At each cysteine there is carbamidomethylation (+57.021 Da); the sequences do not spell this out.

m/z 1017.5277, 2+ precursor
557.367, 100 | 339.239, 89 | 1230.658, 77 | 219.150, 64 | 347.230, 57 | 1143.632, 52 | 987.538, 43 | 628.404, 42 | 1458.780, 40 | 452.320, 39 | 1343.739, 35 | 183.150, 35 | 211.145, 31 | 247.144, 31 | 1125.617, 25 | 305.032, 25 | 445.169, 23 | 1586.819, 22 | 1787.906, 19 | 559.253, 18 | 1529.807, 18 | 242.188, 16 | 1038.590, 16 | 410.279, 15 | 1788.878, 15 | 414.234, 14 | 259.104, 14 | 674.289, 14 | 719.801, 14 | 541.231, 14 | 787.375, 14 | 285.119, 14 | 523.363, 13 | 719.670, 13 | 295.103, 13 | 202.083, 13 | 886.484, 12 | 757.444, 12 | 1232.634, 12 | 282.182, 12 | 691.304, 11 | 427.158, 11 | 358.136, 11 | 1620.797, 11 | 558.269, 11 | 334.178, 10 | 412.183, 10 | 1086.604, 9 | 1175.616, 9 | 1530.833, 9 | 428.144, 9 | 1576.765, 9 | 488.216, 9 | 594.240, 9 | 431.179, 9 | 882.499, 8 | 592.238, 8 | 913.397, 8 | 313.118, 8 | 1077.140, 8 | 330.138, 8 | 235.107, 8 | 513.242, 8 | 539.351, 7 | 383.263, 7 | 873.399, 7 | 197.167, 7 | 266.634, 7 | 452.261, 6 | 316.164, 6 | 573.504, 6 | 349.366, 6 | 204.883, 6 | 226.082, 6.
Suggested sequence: VFSNGADLSGVTEEAPLKLS
Chance of being right: 99%
Formula: C89H144N22O32 | Calculated mass: 2033.0317 Da | Share of listed intensity explained: 72% | Backbone bonds with an ion: 15 of 19 | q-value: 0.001 | Source protein: Alpha-1-antitrypsin (SERPINA1, P01009) | Position in protein: 335-354 | Peptide ends: one end was not made by the enzyme | Order not fixed by the main ion series: V1-F2, P16-L17, K18-S20
Identified fragments: y5 at 557.367; PLK internal at 339.239; y12 at 1230.658; a2 at 219.150; y3 at 347.230; y11 at 1143.632; y9 at 987.538; y6 at 628.404; y14 at 1458.780; PLKL internal at 452.320; y13 at 1343.739; PL-CO internal at 183.150; PL internal at 211.145; b2 at 247.144; y11-H2O at 1125.617; y16 at 1586.819; y18 at 1787.906; b6-NH3 at 559.253; y15 at 1529.807; LK internal at 242.188; APLK internal at 410.279; SNG internal at 259.104; SN internal at 202.083; y8 at 886.484; y7 at 757.444; APL internal at 282.182; b7 at 691.304; NGAD internal at 358.136; b6-H2O at 558.269; b3 at 334.178; y10 at 1086.604; b5-NH3 at 488.216; TEEA internal at 431.179; FS internal at 235.107; y5-H2O at 539.351; b3-H2O at 316.164

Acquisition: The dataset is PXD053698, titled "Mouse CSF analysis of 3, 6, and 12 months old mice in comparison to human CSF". The study's record names Homo sapiens and Mus musculus. The study develops an improved cisterna magna sampling method that yields larger volumes of blood-free cerebrospinal fluid from individual mice. Mouse CSF from wild-type mice at 3, 6 and 12 months, including repeated sampling of the same mice, was profiled by label-free proteomics and compared with human CSF from subjects without neurological disease. 5 µl CSF digested with LysC/trypsin in deoxycholate buffer, reduced/alkylated, STAGE-tip C18 desalted; nanoLC C18 30 cm column, 200 min gradient, Q Exactive top-10 data-dependent acquisition, label-free quantification. The proteins underwent trypsin digestion. The spectra come from Q Exactive, and fragmentation was by HCD.